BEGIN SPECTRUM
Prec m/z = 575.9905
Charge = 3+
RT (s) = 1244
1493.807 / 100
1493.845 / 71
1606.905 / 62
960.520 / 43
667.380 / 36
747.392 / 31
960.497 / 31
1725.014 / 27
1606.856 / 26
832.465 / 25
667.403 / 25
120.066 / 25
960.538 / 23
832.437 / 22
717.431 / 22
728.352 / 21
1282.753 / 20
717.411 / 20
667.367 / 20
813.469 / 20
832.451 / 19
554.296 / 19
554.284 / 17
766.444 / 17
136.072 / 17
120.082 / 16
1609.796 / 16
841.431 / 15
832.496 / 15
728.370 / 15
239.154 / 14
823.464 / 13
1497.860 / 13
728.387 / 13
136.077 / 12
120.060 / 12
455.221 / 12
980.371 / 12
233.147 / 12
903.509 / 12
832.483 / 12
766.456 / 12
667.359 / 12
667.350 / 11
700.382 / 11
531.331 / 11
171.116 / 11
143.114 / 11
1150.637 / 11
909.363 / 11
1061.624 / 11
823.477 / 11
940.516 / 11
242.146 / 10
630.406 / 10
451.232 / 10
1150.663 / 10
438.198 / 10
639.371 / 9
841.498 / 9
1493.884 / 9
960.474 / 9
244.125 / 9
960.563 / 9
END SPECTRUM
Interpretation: NPKDVLVGADSVRAAIT (99%)
Mods: none
Molecular formula: C74H128N22O25
Error: +4.4 ppm
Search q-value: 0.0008
Precursor neutral mass: 1724.950 Da
Order taken from the database: N1-D4, R13-A15
Fragment annotation:
120.066  y1
233.147  y2
531.331  y5
630.406  y6
717.431  y7
832.451  y8
903.509  y9
960.520  y10
455.221  b4
554.296  b5
667.380  b6
766.444  b7
823.464  b8
1493.807  b15
747.392  b15(2+)
1606.905  b16
700.382  y7-17
1497.860  y15-17
438.198  b4-17
667.367  b13-18(2+)

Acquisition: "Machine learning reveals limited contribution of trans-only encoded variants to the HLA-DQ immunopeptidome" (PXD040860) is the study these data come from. The biological source of the sample is Homo sapiens. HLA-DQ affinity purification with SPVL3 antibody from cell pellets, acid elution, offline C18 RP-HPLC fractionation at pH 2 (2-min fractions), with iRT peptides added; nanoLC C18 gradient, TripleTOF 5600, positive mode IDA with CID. Conditions of this sample: run type: fraction series; strain: IHW09031; material: HLA-homozygous B lymphoblastoid cells; medium: RPMI with 15% fetal bovine serum and sodium pyruvate; extract: HLA-DQ-bound peptides (SPVL3 antibody affinity eluate); fraction: RP-HPLC fraction 21. Undigested sample; no protease applied. The mass spectrometer was TripleTOF 5600.